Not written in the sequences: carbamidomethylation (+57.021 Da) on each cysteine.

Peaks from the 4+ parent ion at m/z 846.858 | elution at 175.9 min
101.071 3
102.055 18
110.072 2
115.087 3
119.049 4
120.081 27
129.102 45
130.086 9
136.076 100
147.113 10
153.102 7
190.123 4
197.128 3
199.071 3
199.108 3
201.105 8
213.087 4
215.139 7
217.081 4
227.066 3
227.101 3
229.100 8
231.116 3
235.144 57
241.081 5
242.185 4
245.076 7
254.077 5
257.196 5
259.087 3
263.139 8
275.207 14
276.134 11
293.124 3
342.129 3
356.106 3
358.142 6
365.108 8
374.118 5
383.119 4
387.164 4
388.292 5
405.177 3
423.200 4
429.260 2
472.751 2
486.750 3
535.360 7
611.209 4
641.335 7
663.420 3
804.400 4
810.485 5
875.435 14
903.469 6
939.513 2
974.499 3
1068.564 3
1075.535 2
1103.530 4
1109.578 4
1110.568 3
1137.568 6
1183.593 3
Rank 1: YVSGKRPDYAPMES[Phospho]S[Phospho]DEEDEEFQFIKK, probability 0.75; YVSGKRPDY[Phospho]APMES[Phospho]SDEEDEEFQFIKK, probability 0.05; YVSGKRPDY[Phospho]APMESS[Phospho]DEEDEEFQFIKK, probability 0.05
From protein: Microfibrillar-associated protein 1 (MFAP1, P55081); Protein's organism: Homo sapiens
Ion assignments for the leading candidate: 136.076: Y immonium, 235.144: a2+, 129.102: y1-H2O+, 120.081: F immonium, 102.055: E immonium, 275.207: y2+, 276.134: FQ internal, 147.113: y1+, 130.086: y1-NH3+, 263.139: b2+, 201.105: PM-CO internal, 229.100: PM internal, 245.076: DE internal, 535.360: y4+, 358.142: PME internal, 903.469: b8+, 1137.568: b10+, 810.485: y6+, 388.292: y3+, 374.118: DEE internal, 257.196: y2-H2O+, 242.185: IK internal, 213.087: PD internal, 423.200: FQF internal, 387.164: EFQ-H2O internal, 217.081: DE-CO internal, 1109.578: a10+, 356.106: DEE-H2O internal, 101.071: Q immonium, 227.066: DE-H2O internal, 663.420: y5+, 405.177: EFQ internal, 1183.593: y9+, 1068.564: y8+

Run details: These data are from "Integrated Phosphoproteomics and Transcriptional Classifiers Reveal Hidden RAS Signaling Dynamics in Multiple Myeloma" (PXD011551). This one is from Homo sapiens. Phosphoproteomics of human multiple myeloma cell lines to study RAS-related signaling. Here two lines, MM.1S and AMO-1, are profiled in three biological replicates each, label-free. Recorded for this sample: health: multiple myeloma; strain: MM.1S; extract: phosphopeptide enrichment (Fe3+-IMAC). The digesting enzyme was trypsin. Setup: Q Exactive Plus, HCD.